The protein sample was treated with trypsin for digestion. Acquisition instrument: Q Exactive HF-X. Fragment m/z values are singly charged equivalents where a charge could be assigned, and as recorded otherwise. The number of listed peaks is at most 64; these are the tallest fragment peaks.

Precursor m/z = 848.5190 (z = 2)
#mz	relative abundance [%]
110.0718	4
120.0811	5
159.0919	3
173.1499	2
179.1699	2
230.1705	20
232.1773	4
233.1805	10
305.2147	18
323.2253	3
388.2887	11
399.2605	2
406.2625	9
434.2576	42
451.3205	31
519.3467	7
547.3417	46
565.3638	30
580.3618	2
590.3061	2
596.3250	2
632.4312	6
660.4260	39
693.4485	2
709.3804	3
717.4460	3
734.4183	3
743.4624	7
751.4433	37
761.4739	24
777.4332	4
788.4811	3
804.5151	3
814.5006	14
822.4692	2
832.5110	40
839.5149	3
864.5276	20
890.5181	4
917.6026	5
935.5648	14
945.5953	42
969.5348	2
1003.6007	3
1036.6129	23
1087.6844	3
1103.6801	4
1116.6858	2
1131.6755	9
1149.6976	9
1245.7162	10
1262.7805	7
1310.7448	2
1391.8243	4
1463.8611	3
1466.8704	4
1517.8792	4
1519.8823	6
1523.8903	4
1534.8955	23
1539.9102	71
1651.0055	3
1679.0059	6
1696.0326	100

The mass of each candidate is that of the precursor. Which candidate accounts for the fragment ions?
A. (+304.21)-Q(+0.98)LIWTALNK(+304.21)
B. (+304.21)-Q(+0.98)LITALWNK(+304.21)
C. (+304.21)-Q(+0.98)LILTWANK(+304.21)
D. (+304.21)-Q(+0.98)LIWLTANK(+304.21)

Candidate B. For the b and y ions, the match counts are 10 for A, 16 for B, 11 for C and 10 for D.

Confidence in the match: near certain, 99%
Identified fragments: 451.3205 y1+; 565.3638 y2+; 751.4433 y3+; 864.5276 y4+; 935.5648 y5+; 1036.6129 y6+; 1149.6976 y7+; 1262.7805 y8+; 434.2576 b1+; 547.3417 b2+; 660.4260 b3+; 761.4739 b4+; 832.5110 b5+; 945.5953 b6+; 1131.6755 b7+; 1245.7162 b8+; 734.4183 y3-NH3+; 743.4624 b4-H2O+; 814.5006 b5-H2O+; 406.2625 a1+; 519.3467 a2+; 632.4312 a3+; 804.5151 a5+; 917.6026 a6+; 1103.6801 a7+; 839.5149 precursor-H2O++; 1696.0326 precursor+; 399.2605 internal-LITA; 159.0919 immonium W; 305.2147 tag ion